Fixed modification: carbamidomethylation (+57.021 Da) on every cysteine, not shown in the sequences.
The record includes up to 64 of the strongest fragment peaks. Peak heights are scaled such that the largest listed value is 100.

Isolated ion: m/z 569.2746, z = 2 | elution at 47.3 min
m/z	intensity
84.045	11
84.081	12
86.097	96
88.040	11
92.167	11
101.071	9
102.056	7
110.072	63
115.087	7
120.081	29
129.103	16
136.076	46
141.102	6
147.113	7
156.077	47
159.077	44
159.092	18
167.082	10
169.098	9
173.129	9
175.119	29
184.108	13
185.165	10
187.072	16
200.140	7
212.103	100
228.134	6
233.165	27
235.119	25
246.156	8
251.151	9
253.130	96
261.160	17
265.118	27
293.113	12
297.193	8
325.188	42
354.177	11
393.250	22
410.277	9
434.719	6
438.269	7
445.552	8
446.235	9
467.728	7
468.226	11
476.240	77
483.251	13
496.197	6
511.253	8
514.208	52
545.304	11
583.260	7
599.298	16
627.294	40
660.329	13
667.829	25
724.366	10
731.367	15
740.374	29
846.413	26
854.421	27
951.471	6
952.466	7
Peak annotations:
147.113: y1 +K
446.235: y4 +GQN
545.304: y5 +V
660.329: y6 +D
261.160: b2 +LF
129.103: y1-H2O
233.165: a2
84.045: immonium Q-NH3
84.081: immonium K-NH3
86.097: immonium L/I
88.040: immonium D
101.071: immonium Q
120.081: immonium F
Assignment: LFCGDVGQNK, probability 45%; or IFCGDVGQNK, probability 45%
The sequence fits with Ile and with Leu.
Neutral mass: 1136.535 Da

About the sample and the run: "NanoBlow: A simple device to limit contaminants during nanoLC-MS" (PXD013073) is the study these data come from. Sample source (organism): Mus musculus. Conditions of this sample: material: brain tryptic digest; dose: 100 ng peptide injected. Peptides were produced with trypsin as the protease. The spectra come from Q Exactive, and fragmentation was by HCD.